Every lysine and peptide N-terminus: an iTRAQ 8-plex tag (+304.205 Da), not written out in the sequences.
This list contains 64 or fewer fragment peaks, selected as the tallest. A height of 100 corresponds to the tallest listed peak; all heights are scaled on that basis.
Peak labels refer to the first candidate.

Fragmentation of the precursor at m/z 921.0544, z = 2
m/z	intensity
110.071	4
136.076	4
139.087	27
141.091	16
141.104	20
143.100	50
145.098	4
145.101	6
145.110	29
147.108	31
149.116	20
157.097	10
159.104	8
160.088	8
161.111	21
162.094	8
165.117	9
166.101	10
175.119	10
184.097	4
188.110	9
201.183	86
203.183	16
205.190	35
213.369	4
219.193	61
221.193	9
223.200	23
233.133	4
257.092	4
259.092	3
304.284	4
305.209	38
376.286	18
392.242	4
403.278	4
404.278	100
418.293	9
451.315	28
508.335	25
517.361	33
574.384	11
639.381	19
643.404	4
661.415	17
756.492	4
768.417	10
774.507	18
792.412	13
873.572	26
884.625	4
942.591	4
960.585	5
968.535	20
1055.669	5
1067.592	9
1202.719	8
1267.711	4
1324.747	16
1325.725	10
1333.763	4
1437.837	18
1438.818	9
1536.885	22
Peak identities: 451.315 y1 +K; 508.335 y2 +G; 639.381 y3 +M; 768.417 y4 +E; 968.535 y6 +SL; 1067.592 y7 +V; 1267.711 y9 +SL; 1324.747 y10 +G; 1437.837 y11 +L; 404.278 b1 +V; 517.361 b2 +L; 574.384 b3 +G; 661.415 b4 +S; 774.507 b5 +L; 873.572 b6 +V; 960.585 b7 +S; 1202.719 b9 +LE; 1333.763 b10 +M; 643.404 b4-H2O; 756.492 b5-H2O; 942.591 b7-H2O; 1055.669 b8-H2O; 376.286 a1; 305.209 whole tag
Best match: VLGSLVSLEMGK - 0.99
Share of listed intensity explained: 41%
Cleavages seen: 11 of 11
Order not shown by the fragments: none

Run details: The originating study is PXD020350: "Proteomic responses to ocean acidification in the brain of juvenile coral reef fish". Species: Acanthochromis polyacanthus. Protein cleavage by trypsin. Instrument | Q Exactive HF.